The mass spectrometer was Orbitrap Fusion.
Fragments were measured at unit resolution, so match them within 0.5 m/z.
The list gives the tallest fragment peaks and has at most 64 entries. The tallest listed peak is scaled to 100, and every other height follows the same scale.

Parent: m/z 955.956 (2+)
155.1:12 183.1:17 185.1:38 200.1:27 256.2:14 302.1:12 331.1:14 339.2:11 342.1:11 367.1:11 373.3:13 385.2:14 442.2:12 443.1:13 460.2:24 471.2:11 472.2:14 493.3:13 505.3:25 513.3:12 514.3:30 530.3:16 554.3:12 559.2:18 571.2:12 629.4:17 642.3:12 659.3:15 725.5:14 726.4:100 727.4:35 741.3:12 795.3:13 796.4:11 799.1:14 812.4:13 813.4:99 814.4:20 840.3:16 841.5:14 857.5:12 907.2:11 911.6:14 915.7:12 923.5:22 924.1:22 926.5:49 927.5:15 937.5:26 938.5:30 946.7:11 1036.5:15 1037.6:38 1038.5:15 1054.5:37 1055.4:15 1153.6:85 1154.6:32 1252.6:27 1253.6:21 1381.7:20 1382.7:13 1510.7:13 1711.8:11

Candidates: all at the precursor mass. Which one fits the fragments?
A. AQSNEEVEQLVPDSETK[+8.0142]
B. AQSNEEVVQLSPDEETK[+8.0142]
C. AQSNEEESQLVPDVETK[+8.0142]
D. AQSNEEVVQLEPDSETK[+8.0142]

B
Matches (b and y ions) = 13 for A, 18 for B, 12 for C and 16 for D.

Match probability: 99%
Ion assignments:
- 155.1: y1
- 183.1: b2-NH3
- 200.1: b2
- 256.2: y2
- 367.1: y3-H2O
- 373.3: a4
- 385.2: y3
- 513.3: b5-NH3
- 514.3: y4
- 530.3: b5
- 629.4: y5
- 642.3: b6-NH3
- 659.3: b6
- 726.4: y6
- 727.4: y6 isotope
- 741.3: b7-NH3
- 795.3: y7-H2O
- 813.4: y7
- 814.4: y7 isotope
- 840.3: b8-NH3
- 857.5: b8
- 911.6: y16-H2O^2+
- 926.5: y8
- 927.5: y8 isotope
- 1036.5: y9-H2O
- 1054.5: y9
- 1055.4: y9 isotope
- 1153.6: y10
- 1154.6: y10 isotope
- 1252.6: y11
- 1253.6: y11 isotope
- 1381.7: y12
- 1382.7: y12 isotope
- 1510.7: y13
- 1711.8: y15